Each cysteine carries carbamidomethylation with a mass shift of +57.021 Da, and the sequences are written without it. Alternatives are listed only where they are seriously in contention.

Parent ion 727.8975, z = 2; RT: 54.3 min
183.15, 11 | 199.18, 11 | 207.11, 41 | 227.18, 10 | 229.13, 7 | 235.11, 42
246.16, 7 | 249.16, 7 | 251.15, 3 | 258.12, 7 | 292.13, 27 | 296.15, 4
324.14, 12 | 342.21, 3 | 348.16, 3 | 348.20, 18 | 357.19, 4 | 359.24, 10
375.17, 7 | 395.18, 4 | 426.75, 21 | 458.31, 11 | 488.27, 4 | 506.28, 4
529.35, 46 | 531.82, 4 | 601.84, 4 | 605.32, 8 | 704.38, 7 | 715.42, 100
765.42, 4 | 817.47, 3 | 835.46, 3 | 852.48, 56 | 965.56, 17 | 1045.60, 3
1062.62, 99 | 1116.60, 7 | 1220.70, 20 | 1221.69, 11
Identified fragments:
| m/z | ion |
|---|---|
| 715.42 | y6 |
| 1062.62 | y9 |
| 852.48 | y7 |
| 529.35 | y5 |
| 235.11 | b2 |
| 207.11 | a2 |
| 292.13 | b3 |
| 426.75 | y7++ |
| 348.20 | PLH internal |
| 965.56 | y8 |
| 324.14 | HW internal |
| 458.31 | y4 |
| 359.24 | y3 |
| 605.32 | PLHWA internal |
| 704.38 | PLHWAV internal |
| 229.13 | y2-NH3 |
| 375.17 | b4-H2O |
| 258.12 | WA internal |
| 246.16 | y2 |
| 357.19 | WAV internal |
| 395.18 | HWA internal |
| 531.82 | y9++ |
| 296.15 | HW-CO internal |
| 601.84 | y11-H2O++ |
| 342.21 | y3-NH3 |
| 1045.60 | y9-NH3 |
| 835.46 | y7-NH3 |
| 251.15 | LH internal |
What it could be: {"YAGTPLHWAVLAR": "high, 99%"}
Modified residues: none | Molecular formula: C69H103N19O16 | Monoisotopic mass: 1453.7830 Da | Matched intensity: 86% | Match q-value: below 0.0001 | Source protein: Uncharacterized protein (LMXM_05_0260, E9AKD1) | Position in protein: 225-237 | Residues whose order the peaks leave open: Y1-A2, A12-R13

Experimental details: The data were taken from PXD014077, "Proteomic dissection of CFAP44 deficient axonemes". Sampled organism(s): Leishmania mexicana MHOM/GT/2001/U1103. Recorded for this sample: strain: MHOM/GT/2001/U1103 Cas9 T7; material: flagellar skeletons (axonemes) of promastigotes; genotype: parental (Cas9 T7); extract: detergent- and salt-insoluble flagellar skeleton fraction. Digested with trypsin. The instrument in this experiment was Q Exactive; ions were fragmented by HCD.